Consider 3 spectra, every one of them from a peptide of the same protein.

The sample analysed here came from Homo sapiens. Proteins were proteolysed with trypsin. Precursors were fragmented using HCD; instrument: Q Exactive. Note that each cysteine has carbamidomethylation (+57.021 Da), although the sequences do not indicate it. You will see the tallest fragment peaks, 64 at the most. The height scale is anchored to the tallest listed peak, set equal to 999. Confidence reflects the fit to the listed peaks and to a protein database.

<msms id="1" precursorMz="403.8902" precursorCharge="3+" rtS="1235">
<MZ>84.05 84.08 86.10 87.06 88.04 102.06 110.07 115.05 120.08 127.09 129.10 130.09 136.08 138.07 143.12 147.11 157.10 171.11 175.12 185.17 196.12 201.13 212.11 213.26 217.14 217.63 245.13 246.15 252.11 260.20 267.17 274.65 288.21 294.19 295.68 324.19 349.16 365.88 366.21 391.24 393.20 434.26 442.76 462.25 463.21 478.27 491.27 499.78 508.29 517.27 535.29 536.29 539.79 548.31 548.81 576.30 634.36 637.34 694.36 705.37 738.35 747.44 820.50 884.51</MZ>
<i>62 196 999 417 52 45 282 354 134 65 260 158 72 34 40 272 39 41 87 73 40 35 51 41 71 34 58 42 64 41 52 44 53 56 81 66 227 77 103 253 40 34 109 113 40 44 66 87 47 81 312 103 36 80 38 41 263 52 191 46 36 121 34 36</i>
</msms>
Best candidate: GGPNHIVGSPFK
Confidence: almost certain
Ion assignments: {"y_1": 147.11, "y_2": 294.19, "y_3": 391.24, "y_3(2+)": 196.12, "y_4": 478.27, "y_5": 535.29, "y_6": 634.36, "y_7": 747.44, "y_8": 884.51, "y_8(2+)": 442.76, "y_9(2+)": 499.78, "y_10(2+)": 548.31, "b_2": 115.05, "b_3": 212.11, "b_5": 463.21, "b_6": 576.30, "y_1-18": 129.10, "y_1-17": 130.09, "y_5-18": 517.27, "y_9-17(2+)": 491.27, "y_10-17(2+)": 539.79, "a_2": 87.06, "internal VG": 157.10, "internal PNH": 349.16, "internal PNHI": 462.25, "imm. K-17": 84.08, "imm. L/I": 86.10, "imm. H": 110.07, "imm. F": 120.08}

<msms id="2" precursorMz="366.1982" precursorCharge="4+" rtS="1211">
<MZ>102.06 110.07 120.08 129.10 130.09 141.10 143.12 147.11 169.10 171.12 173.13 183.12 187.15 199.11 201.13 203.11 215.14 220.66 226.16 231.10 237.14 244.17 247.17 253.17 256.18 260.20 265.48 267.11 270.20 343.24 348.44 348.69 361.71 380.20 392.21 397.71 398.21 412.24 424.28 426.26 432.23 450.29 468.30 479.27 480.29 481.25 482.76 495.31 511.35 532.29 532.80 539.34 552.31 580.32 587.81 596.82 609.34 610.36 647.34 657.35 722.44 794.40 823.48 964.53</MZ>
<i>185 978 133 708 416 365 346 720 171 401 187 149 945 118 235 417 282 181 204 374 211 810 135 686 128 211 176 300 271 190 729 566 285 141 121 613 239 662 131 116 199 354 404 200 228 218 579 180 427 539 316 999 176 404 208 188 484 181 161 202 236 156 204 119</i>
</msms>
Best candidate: APTEVGLHEMHIK
Confidence: almost certain
Ion assignments: {"y_1": 147.11, "y_2": 260.20, "y_5": 657.35, "y_6": 794.40, "y_6(2+)": 397.71, "y_6(3+)": 265.48, "y_8": 964.53, "y_8(2+)": 482.76, "y_9(2+)": 532.29, "y_10(2+)": 596.82, "y_10(3+)": 398.21, "y_11(2+)": 647.34, "y_12(4+)": 348.44, "b_2": 169.10, "y_1-18": 129.10, "y_1-17": 130.09, "y_10-18(2+)": 587.81, "a_2": 141.10, "imm. E": 102.06, "imm. H": 110.07, "y_12(4+) 13C": 348.69}

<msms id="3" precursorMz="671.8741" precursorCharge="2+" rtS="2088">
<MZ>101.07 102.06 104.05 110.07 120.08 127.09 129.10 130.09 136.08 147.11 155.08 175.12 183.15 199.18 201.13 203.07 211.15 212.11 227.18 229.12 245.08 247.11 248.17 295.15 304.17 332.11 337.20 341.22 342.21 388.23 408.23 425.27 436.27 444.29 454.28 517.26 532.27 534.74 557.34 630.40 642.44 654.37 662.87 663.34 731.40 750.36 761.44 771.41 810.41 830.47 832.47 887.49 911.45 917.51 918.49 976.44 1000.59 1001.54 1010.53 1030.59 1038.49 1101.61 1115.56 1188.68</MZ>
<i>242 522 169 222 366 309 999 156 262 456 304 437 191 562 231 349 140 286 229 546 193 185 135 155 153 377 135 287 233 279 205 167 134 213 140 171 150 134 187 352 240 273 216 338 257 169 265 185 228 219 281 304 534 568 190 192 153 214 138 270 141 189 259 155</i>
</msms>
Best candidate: GPGTLSVTIEGPSK
Confidence: almost certain
Ion assignments: {"y_1": 147.11, "y_4": 388.23, "y_5": 517.26, "y_7": 731.40, "y_8": 830.47, "y_9": 917.51, "y_10": 1030.59, "b_2": 155.08, "b_3": 212.11, "y_1-18": 129.10, "y_1-17": 130.09, "b_5-18": 408.23, "a_2": 127.09, "prec-18(2+)": 662.87, "imm. E": 102.06}

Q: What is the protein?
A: Filamin-B (FLNB, O75369).